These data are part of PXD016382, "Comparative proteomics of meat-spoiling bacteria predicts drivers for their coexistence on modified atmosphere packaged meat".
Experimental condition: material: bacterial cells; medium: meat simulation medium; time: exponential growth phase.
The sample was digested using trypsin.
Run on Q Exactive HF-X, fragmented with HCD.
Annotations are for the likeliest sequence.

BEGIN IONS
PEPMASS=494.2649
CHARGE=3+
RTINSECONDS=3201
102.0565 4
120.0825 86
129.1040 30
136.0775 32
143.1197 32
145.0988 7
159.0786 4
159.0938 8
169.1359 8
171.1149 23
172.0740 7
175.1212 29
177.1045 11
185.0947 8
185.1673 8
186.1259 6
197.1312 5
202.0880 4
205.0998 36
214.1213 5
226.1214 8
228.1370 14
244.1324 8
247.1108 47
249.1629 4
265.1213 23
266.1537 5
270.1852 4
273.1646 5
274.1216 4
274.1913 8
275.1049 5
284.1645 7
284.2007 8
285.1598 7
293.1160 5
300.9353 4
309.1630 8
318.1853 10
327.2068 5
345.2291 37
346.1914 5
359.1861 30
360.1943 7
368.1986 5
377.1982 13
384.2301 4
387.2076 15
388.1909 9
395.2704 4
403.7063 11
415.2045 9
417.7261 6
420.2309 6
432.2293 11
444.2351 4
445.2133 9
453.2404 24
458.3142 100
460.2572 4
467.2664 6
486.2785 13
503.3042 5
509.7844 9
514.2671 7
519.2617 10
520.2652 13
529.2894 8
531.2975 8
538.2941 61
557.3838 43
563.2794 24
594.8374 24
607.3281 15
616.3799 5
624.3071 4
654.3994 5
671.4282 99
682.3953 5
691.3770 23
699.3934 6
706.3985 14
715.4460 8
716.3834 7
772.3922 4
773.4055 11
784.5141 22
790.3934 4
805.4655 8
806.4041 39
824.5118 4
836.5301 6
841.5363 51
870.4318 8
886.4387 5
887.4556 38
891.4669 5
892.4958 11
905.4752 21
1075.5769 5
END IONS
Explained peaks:
y1 +R	175.12
y2 +W(ox)	377.20
y3 +W	563.28
y4 +K	691.38
y4^2+	346.19
y5 +D	806.40
y5^2+	403.71
y6 +V	905.48
y6^2+	453.24
y7^2+ +L	509.78
y8 +G	1075.58
y8^2+	538.29
y9^2+ +L	594.84
b2 +EY	293.12
y2-H2O	359.19
y6-H2O	887.46
y6-H2O^2+	444.24
y8-H2O^2+	529.29
b2-H2O	275.10
b3-H2O	388.19
b4-H2O	445.21
b7-H2O	772.39
a1	102.06
a2	265.12
int GLV	270.19
int LGL	284.20
immonium Y	136.08
immonium W	159.09
Hits:
1. EYLGLVDKWW(ox)R - 90%
Calculated monoisotopic mass: 1479.7510 Da
Precursor error: +14.7 ppm
Measured neutral mass: 1479.773 Da
Order not fixed by the main ion series: E1-Y2